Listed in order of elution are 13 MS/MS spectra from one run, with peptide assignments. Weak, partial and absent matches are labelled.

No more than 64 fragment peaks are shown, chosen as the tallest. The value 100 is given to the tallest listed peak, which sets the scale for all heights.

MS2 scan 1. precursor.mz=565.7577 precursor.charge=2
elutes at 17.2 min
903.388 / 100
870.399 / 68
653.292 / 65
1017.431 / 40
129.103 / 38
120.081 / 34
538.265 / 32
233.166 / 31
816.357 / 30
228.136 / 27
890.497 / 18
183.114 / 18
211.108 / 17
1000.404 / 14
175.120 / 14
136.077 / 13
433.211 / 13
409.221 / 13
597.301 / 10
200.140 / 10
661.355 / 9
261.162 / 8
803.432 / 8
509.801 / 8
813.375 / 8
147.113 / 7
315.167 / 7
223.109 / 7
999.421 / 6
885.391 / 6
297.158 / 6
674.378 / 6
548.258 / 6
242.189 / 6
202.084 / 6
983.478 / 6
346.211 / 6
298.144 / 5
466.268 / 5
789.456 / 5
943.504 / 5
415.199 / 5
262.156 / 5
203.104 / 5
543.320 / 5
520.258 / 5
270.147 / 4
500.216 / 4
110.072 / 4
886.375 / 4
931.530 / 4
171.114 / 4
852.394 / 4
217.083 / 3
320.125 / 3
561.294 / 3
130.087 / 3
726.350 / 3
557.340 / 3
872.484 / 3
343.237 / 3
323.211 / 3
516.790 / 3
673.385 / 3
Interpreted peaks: 120.08 -> imm(F); 136.08 -> imm(Y); 175.12 -> y1; 200.14 -> a2; 202.08 -> int(NS); 211.11 -> b2-NH3; 228.14 -> b2; 297.16 -> b3-H2O; 298.14 -> b3-NH3; 315.17 -> b3; 409.22 -> y3; 500.22 -> y8-H2O²⁺; 520.26 -> y4-H2O; 538.27 -> y4; 653.29 -> y5; 816.36 -> y6; 903.39 -> y7; 999.42 -> y8-H2O; 1000.40 -> y8-NH3; 1017.43 -> y8
Candidate: LNSYDEFSR [probable]
Precursor mass error: -2.8 ppm
Apparently also in the isolation window: FLGSESYTAR (2+, m/z 565.78): 261.16 -> b2; 597.30 -> y5; 726.35 -> y6; 813.38 -> y7; 870.40 -> y8; 983.48 -> y9

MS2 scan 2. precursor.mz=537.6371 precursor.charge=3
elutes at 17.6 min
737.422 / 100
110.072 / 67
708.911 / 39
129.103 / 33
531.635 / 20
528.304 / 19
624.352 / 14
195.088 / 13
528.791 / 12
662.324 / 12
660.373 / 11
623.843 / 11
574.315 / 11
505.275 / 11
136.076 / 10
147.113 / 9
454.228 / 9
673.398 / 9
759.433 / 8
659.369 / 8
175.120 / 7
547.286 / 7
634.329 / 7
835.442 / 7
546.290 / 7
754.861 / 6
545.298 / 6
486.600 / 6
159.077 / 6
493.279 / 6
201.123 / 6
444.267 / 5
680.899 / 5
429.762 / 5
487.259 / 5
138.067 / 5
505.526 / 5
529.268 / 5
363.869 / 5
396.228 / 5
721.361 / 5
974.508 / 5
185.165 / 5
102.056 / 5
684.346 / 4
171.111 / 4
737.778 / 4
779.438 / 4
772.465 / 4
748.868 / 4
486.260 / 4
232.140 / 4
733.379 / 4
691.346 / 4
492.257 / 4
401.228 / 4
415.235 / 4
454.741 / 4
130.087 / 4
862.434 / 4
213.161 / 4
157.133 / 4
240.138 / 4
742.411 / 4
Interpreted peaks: 110.07 -> imm(H); 136.08 -> imm(Y); 171.11 -> int(GI); 175.12 -> y1; 185.17 -> int(IV-CO); 195.09 -> b2; 213.16 -> int(IV); 232.14 -> y2; 531.64 -> precursor-H2O³⁺; 547.29 -> b12-NH3²⁺; 574.32 -> y12²⁺; 623.84 -> y13²⁺; 708.91 -> y15²⁺; 737.42 -> y16²⁺; 759.43 -> b8-NH3; 835.44 -> y9; 974.51 -> y10-NH3
Candidate: HGGIVGVRGYGGGVIGR [probable]
Precursor mass error: +5.8 ppm

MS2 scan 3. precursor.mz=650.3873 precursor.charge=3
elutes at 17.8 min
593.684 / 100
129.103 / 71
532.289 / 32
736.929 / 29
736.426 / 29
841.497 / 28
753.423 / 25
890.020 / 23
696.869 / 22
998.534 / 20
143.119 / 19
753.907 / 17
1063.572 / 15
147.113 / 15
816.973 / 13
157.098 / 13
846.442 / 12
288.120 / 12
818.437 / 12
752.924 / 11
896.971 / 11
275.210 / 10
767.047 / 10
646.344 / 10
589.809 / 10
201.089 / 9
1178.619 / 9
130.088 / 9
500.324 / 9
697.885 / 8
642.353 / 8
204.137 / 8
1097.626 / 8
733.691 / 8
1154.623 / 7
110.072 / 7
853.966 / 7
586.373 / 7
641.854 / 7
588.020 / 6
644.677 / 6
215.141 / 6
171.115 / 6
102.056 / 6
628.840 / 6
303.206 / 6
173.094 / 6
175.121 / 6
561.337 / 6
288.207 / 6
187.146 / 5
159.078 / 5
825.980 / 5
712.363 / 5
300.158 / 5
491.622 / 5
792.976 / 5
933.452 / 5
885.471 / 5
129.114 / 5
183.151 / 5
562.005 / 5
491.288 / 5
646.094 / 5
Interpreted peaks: 102.06 -> imm(E); 110.07 -> imm(H); 129.10 -> y1-H2O; 129.11 -> imm(R); 130.09 -> y1-NH3; 143.12 -> a2; 147.11 -> y1; 171.12 -> b2; 275.21 -> y2; 561.34 -> y15³⁺; 593.68 -> y16³⁺; 736.43 -> y13²⁺; 736.93 -> y13²⁺ 13C; 792.98 -> y14²⁺; 841.50 -> y15²⁺; 890.02 -> y16²⁺
Candidate: GLPPLPAHRPLLEGPEKK [probable]
Precursor mass error: +7.3 ppm

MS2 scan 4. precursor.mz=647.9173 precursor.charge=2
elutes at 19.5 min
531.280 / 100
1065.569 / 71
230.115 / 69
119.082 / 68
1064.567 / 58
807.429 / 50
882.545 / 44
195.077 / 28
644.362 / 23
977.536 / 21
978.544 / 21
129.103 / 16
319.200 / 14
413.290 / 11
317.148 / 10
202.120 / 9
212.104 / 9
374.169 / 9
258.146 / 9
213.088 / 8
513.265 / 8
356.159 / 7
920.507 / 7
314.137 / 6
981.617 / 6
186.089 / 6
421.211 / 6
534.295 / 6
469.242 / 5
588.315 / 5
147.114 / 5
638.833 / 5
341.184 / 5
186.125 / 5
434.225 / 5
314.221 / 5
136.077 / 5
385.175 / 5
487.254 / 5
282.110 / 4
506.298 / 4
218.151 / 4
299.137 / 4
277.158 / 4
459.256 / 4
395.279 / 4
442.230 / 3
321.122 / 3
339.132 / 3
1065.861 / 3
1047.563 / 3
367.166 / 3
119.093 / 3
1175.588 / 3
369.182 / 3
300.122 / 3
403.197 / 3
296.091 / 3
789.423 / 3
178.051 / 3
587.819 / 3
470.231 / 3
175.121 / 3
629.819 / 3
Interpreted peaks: 175.12 -> y1; 186.13 -> b2; 314.22 -> b3; 395.28 -> b4-H2O; 413.29 -> b4; 882.55 -> y8; 981.62 -> y9
Candidate: GKKVPEALAILR [probable]
Precursor mass error: +5.2 ppm
Apparently also in the isolation window: TQSGIYLPDTAK (2+, m/z 647.34): 147.11 -> y1; 218.15 -> y2; 230.12 -> b2; 317.15 -> b3; 319.20 -> y3; 374.17 -> b4; 434.23 -> y4; 487.25 -> b5; 531.28 -> y5; 644.36 -> y6; 807.43 -> y7; 977.54 -> y9; 1064.57 -> y10

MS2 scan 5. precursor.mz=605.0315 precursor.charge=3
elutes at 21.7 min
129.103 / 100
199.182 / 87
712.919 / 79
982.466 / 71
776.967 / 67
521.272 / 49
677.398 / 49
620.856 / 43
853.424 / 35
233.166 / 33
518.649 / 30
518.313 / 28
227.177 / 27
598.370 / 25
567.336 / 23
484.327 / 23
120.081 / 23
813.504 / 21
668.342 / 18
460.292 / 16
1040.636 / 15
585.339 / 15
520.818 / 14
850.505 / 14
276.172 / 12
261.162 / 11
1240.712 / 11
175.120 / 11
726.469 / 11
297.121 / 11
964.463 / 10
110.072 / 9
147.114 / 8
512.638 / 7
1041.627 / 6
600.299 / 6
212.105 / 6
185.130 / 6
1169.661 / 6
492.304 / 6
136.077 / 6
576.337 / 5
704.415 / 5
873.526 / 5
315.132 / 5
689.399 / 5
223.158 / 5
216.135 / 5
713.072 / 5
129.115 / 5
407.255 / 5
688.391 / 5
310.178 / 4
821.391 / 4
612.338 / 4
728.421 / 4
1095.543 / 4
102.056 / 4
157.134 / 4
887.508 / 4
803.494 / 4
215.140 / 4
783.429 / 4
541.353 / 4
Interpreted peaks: 102.06 -> imm(E); 120.08 -> imm(F); 129.12 -> imm(R); 157.13 -> int(AI-CO); 175.12 -> y1; 185.13 -> int(AI); 212.11 -> int(NP); 216.14 -> int(SK); 233.17 -> a2; 261.16 -> b2; 276.17 -> int(FK); 315.13 -> int(AEGG); 407.26 -> y7²⁺; 460.29 -> b4; 484.33 -> y4; 492.30 -> y9²⁺; 518.31 -> y15³⁺; 518.65 -> y15³⁺ 13C; 520.82 -> y10²⁺; 567.34 -> y16³⁺; 576.34 -> y11-H2O²⁺; 585.34 -> y11²⁺; 598.37 -> y5; 612.34 -> y12-NH3²⁺; 620.86 -> y12²⁺; 677.40 -> y13²⁺; 704.42 -> y14-NH3²⁺; 712.92 -> y14²⁺; 726.47 -> y6; 776.97 -> y15²⁺; 813.50 -> y7; 850.51 -> y16²⁺; 887.51 -> b9; 1040.64 -> y10; 1169.66 -> y11; 1240.71 -> y12
Candidate: IFKAIAEGGLSKNPVLR [confident]
Precursor mass error: +5.8 ppm
Apparently also in the isolation window: LIEGQFPNYK (2+, m/z 604.82): 147.11 -> y1; 227.18 -> b2; 310.18 -> y2; 521.27 -> y4; 668.34 -> y5; 853.42 -> y7; 982.47 -> y8

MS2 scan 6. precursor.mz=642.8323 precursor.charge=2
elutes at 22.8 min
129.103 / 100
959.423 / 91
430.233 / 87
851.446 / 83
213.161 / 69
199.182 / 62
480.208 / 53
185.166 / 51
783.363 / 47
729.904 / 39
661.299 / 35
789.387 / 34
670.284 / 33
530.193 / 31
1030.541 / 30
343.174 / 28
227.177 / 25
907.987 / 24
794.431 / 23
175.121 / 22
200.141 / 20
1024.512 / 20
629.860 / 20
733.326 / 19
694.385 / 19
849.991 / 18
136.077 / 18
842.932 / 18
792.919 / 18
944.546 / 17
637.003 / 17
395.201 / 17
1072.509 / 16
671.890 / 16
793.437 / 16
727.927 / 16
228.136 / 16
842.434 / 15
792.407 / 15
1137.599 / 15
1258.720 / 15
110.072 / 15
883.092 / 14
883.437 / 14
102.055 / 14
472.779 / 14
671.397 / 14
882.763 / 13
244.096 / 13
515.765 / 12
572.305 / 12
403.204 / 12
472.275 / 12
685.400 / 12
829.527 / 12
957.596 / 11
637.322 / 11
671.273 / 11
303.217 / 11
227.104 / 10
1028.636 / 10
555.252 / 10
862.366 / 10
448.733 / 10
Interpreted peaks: 102.06 -> imm(E); 129.10 -> y1-H2O; 185.17 -> a2; 213.16 -> b2; 430.23 -> y4; 480.21 -> y9²⁺; 530.19 -> int(PEGMD); 733.33 -> y7; 862.37 -> y8; 959.42 -> y9; 1072.51 -> y10
Candidate: VILPEGMDPGEK [probable]
Precursor mass error: +5.4 ppm

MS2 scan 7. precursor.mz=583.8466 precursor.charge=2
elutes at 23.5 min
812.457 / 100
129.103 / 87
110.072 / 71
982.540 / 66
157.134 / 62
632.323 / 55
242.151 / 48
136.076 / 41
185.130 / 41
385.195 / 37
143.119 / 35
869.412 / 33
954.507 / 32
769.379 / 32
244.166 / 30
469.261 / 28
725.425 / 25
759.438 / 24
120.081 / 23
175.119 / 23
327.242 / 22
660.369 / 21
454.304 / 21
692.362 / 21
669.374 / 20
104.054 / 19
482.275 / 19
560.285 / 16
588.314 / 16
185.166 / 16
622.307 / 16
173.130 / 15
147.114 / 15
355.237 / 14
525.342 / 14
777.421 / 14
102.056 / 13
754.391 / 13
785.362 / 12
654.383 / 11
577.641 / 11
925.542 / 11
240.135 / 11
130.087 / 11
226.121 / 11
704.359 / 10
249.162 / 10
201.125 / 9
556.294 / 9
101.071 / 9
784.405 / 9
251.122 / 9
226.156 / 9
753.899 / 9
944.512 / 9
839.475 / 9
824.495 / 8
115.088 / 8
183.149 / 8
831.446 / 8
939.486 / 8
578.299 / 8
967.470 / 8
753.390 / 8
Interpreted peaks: 102.06 -> imm(E); 129.10 -> y1-H2O; 130.09 -> y1-NH3; 147.11 -> y1; 157.13 -> a2; 185.13 -> b2; 226.16 -> y2-H2O; 242.15 -> b3; 244.17 -> y2; 327.24 -> a4; 355.24 -> b4; 454.30 -> y4; 525.34 -> y5; 654.38 -> y6; 725.43 -> y7; 812.46 -> y8; 925.54 -> y9
Candidate: ALGISAEAPLPK [confident]
Precursor mass error: +6.8 ppm
Apparently also in the isolation window: AARPGETEGIHYFFR (3+, m/z 584.30): 175.12 -> y1; 469.26 -> y3; 632.32 -> y4; 769.38 -> y5; 869.41 -> b9; 939.49 -> y7

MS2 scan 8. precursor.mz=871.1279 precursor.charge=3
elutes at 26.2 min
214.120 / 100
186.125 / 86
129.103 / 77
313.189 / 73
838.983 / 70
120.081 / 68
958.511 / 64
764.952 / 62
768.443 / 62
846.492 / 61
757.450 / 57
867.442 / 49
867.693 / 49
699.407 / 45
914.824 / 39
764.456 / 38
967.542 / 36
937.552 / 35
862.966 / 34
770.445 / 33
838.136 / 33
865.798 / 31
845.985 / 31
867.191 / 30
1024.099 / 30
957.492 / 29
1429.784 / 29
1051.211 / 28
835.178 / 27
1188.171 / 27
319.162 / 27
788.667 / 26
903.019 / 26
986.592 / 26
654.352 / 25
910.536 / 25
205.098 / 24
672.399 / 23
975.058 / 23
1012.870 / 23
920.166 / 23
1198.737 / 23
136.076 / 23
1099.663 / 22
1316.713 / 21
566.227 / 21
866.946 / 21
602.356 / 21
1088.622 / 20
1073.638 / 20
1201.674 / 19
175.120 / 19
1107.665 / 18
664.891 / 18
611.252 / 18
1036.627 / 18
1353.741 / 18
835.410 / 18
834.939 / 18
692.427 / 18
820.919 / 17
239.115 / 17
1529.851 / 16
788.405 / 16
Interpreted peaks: 129.10 -> y1-H2O; 319.16 -> y3; 602.36 -> y6; 699.41 -> y7; 770.45 -> y8; 937.55 -> b9; 1036.63 -> b10; 1107.67 -> b11; 1353.74 -> b13
Candidate: GIVVREPSVVAMDMDNKAPLAVGDK [probable]
Precursor mass error: +4.2 ppm

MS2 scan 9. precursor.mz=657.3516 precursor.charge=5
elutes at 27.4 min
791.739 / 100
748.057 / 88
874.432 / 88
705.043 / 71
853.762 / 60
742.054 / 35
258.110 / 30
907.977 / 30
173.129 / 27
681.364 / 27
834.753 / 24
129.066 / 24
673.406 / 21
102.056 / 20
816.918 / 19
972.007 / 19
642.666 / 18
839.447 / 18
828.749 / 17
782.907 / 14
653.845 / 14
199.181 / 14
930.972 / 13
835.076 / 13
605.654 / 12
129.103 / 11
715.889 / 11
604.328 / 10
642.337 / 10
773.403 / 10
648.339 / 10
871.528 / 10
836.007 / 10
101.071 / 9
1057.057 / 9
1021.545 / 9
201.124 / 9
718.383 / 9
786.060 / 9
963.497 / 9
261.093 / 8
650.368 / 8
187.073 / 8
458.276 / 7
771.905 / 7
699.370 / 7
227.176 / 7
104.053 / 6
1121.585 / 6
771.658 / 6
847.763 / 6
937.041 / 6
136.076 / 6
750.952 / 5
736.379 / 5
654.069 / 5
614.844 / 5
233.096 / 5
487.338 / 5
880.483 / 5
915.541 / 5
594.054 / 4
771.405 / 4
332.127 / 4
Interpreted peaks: 102.06 -> imm(E); 104.05 -> imm(M); 173.13 -> a2; 201.12 -> b2; 458.28 -> y8²⁺; 487.34 -> y4; 750.95 -> y13²⁺; 836.01 -> y15²⁺; 871.53 -> y16²⁺; 915.54 -> y8; 937.04 -> y17²⁺
Candidate: SLGSANPHNM[Oxidation]VNATMAGLTSLKRAEEVAKLR [possible] or SLGSANPHNMVNATM[Oxidation]AGLTSLKRAEEVAKLR [unlikely]
Too few site-determining ions to place the modification firmly.

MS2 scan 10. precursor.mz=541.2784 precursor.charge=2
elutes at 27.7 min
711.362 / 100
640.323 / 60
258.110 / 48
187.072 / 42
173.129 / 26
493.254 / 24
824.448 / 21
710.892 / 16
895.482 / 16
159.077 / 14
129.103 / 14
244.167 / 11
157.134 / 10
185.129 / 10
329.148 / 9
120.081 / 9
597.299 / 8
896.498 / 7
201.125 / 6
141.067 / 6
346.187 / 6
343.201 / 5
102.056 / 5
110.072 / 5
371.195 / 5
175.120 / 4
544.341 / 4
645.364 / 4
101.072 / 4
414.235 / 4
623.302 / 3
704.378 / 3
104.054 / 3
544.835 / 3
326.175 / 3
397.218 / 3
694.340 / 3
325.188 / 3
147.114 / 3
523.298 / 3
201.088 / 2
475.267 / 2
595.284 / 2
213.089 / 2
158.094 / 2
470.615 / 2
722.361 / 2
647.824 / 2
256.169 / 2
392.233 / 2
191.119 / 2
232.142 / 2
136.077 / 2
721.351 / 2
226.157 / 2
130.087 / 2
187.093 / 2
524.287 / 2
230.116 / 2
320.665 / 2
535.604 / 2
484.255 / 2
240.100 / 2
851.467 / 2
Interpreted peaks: 102.06 -> imm(E); 120.08 -> imm(F); 157.13 -> int(AL-CO); 158.09 -> y1-NH3; 159.08 -> a2; 175.12 -> y1; 185.13 -> int(AL); 187.07 -> b2; 201.09 -> int(EA); 230.12 -> a3; 232.14 -> y2; 240.10 -> b3-H2O; 256.17 -> int(ALA); 258.11 -> b3; 320.67 -> y5²⁺; 343.20 -> a4; 346.19 -> y3; 371.20 -> b4; 493.25 -> y4; 623.30 -> y5-NH3; 640.32 -> y5; 694.34 -> y6-NH3; 711.36 -> y6; 824.45 -> y7; 895.48 -> y8
Candidate: GEALAFFNGR [confident]
Precursor mass error: +6.5 ppm

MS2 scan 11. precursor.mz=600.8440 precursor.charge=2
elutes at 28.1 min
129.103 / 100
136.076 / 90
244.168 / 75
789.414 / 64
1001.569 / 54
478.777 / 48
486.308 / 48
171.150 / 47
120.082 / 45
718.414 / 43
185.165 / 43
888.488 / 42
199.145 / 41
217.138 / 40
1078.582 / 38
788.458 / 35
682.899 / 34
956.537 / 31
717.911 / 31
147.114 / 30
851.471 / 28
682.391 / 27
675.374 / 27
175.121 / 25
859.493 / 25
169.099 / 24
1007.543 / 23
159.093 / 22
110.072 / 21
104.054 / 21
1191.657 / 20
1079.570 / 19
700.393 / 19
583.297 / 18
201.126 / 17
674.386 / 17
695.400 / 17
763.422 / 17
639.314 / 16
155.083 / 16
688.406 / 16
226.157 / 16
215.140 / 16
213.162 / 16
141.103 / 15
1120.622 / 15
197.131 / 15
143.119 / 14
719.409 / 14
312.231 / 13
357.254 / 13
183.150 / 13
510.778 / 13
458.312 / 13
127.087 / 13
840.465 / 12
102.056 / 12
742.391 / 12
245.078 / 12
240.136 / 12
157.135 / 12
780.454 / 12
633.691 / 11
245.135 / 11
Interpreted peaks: 104.05 -> imm(M); 129.10 -> y1-H2O; 147.11 -> y1; 217.14 -> a2; 245.14 -> b2; 478.78 -> y10²⁺; 675.37 -> y7; 788.46 -> y8; 859.49 -> y9; 956.54 -> y10
Candidate: MLPALADASALK [probable]
Precursor mass error: +12.5 ppm
Apparently also in the isolation window: VVLVDTDIGLR (2+, m/z 600.36): 175.12 -> y1; 199.15 -> b2; 312.23 -> b3; 458.31 -> y4; 674.39 -> y6; 789.41 -> y7; 888.49 -> y8; 1001.57 -> y9

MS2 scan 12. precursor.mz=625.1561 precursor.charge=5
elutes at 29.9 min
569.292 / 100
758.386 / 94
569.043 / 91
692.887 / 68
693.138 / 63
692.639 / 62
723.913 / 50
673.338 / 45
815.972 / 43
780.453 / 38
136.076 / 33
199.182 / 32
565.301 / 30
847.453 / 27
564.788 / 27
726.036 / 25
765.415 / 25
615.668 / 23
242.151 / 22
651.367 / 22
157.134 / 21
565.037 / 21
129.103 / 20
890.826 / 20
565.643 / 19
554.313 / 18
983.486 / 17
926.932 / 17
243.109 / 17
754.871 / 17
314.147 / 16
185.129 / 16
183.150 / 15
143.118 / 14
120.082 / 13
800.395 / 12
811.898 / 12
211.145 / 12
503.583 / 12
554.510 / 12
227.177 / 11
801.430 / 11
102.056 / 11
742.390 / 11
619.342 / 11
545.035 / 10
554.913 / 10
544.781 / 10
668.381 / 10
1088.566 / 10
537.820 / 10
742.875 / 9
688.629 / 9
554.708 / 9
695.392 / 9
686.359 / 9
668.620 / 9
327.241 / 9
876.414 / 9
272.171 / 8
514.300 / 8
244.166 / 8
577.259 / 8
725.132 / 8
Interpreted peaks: 102.06 -> imm(E); 136.08 -> imm(Y); 157.13 -> a2; 185.13 -> b2; 242.15 -> b3; 272.17 -> y2; 565.30 -> y14³⁺; 742.39 -> y12²⁺; 847.45 -> y14²⁺; 890.83 -> y23³⁺
Candidate: ALGIPPEIRVPALTPLGYPNQERNPRPR [possible]

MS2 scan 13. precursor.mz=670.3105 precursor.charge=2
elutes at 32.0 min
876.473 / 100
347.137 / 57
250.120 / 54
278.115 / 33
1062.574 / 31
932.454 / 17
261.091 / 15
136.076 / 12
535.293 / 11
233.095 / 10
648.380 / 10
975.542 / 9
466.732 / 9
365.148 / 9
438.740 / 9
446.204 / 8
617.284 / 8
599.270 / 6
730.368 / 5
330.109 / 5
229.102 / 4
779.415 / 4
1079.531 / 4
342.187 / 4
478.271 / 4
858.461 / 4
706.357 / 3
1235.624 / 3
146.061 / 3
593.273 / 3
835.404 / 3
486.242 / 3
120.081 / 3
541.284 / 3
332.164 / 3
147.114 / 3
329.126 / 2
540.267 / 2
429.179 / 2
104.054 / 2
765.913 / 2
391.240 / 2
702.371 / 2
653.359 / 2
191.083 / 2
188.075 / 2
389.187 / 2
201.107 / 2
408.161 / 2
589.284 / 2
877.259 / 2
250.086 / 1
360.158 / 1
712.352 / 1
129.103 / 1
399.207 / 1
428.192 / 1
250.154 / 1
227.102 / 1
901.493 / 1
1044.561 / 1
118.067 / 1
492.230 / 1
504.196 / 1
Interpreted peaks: 104.05 -> imm(M); 120.08 -> imm(F); 233.10 -> a2; 261.09 -> b2; 408.16 -> b3; 466.73 -> y8²⁺; 492.23 -> y4; 540.27 -> y9²⁺; 593.27 -> y5; 706.36 -> y6; 835.40 -> y7; 932.45 -> y8; 1079.53 -> y9
Candidate: MEFPELTEMGR [probable]
Precursor mass error: +8.7 ppm
Apparently also in the isolation window: NYSVPMIGSMIK (2+, m/z 670.34): 147.11 -> y1; 278.12 -> b2; 365.15 -> b3; 391.24 -> y3; 478.27 -> y4; 535.29 -> y5; 648.38 -> y6; 779.42 -> y7; 876.47 -> y8; 975.54 -> y9; 1062.57 -> y10

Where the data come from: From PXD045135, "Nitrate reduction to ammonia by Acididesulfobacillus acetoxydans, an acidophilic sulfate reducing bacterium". This one is from Acididesulfobacillus acetoxydans. Sample details: strain: DSM 29876; material: cells; medium: anoxic basal medium with glycerol and yeast extract; time: mid-exponential phase; treatment: sulfate as electron acceptor (20 mM sulfate). Protease: trypsin. How were the spectra acquired? On Orbitrap Exploris 480, using HCD.